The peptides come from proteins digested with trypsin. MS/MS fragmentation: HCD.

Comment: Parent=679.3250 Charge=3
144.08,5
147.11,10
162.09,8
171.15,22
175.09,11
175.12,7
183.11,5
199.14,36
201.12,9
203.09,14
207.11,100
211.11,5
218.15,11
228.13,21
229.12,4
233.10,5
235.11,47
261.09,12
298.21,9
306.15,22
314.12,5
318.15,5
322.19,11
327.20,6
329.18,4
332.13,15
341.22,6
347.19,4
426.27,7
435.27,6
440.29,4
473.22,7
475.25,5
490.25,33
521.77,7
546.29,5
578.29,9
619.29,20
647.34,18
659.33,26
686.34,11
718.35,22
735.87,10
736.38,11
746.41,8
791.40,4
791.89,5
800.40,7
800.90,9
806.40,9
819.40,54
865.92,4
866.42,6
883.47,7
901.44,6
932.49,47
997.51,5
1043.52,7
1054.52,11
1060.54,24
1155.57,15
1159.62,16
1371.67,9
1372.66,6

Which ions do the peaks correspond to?
147.11: y1 +K, 218.15: y2 +A, 347.19: y3 +E, 475.25: y4 +Q, 546.29: y5 +A, 647.34: y6 +T, 746.41: y7 +V, 883.47: y8 +H, 997.51: y9 +N, 1054.52: y10 +G, 1155.57: y11 +T, 578.29: y11^2, 1371.67: y13 +CL, 686.34: y13^2, 735.87: y14^2 +V, 800.40: y15^2 +E, 865.92: y16^2 +M, 901.44: y17^2 +A, 235.11: b2 +SF, 306.15: b3 +A, 201.12: y2-17, 329.18: y3-18, 791.40: y15-18^2, 791.89: y15-17^2, 207.11: a2, 175.09: internal-AM-28, 203.09: internal-AM, 211.11: internal-EV-18, 229.12: internal-EV, 233.10: internal-ME-28, 261.09: internal-ME, 314.12: internal-AME-18, 318.15: internal-CLT, 332.13: internal-AME, 736.38: y14^2 iso1, 800.90: y15^2 iso1, 866.42: y16^2 iso1

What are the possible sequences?
  SFAMEVCLTGNHVTAQEAK	99%

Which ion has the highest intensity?
It is a2 at m/z 207.11: the first 2 residues (SF), charge 1+, minus CO.

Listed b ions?
b2 and b3.

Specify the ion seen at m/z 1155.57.
What appears at m/z 1155.57 is y11, namely the last 11 residues (TGNHVTAQEAK), charge 1+.

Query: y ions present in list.
y1, y2, y3, y4, y5, y6, y7, y8, y9, y10, y11, y13, y14, y15, y16 and y17.